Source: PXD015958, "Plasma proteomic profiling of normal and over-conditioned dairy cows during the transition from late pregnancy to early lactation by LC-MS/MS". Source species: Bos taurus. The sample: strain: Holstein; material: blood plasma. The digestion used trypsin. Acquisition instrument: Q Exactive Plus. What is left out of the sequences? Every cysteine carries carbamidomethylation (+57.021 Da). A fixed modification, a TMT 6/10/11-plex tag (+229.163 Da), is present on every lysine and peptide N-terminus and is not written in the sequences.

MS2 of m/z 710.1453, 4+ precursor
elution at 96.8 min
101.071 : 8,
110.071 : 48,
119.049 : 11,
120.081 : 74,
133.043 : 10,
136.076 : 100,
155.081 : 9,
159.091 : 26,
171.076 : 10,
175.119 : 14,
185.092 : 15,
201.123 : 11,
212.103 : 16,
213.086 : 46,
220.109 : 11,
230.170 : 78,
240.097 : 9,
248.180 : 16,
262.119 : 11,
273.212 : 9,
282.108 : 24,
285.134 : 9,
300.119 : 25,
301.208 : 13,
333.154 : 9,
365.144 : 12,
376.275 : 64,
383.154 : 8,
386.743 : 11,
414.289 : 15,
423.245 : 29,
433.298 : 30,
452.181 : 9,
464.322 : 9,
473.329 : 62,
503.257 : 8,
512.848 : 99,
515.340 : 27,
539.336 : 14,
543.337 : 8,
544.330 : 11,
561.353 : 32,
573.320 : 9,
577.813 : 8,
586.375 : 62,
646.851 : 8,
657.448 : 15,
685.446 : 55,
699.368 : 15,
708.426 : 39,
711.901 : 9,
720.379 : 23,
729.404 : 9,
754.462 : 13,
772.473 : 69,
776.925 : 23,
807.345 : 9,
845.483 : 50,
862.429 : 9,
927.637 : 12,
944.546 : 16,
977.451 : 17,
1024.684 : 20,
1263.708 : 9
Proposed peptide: ALTAVSPDSTLLFNAYVHFQGK
ID confidence: near certain, 99%
Theoretical neutral mass: 2836.5529 Da
Error: -0.3 ppm
Intensity explained: 67%
Bond coverage: 15 of 21
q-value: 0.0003
Observed mass: 2836.552 Da
Ions assigned: {"101.071": "imm. Q", "110.071": "imm. H", "120.081": "imm. F", "136.076": "imm. Y", "185.092": "internal SP", "213.086": "internal PD", "230.170": "cleaved tag", "262.119": "internal FN", "273.212": "a1", "282.108": "internal SPD-H2O", "285.134": "internal HF", "300.119": "internal SPD", "301.208": "b1", "333.154": "internal FNA", "376.275": "y1", "414.289": "b2", "423.245": "y5++", "433.298": "y2", "515.340": "b3", "544.330": "y3-NH3", "561.353": "y3", "586.375": "b4", "646.851": "y9++", "657.448": "a5", "685.446": "b5", "708.426": "y4", "720.379": "y10++", "754.462": "b6-H2O", "772.473": "b6", "776.925": "y11++", "845.483": "y5", "944.546": "y6"}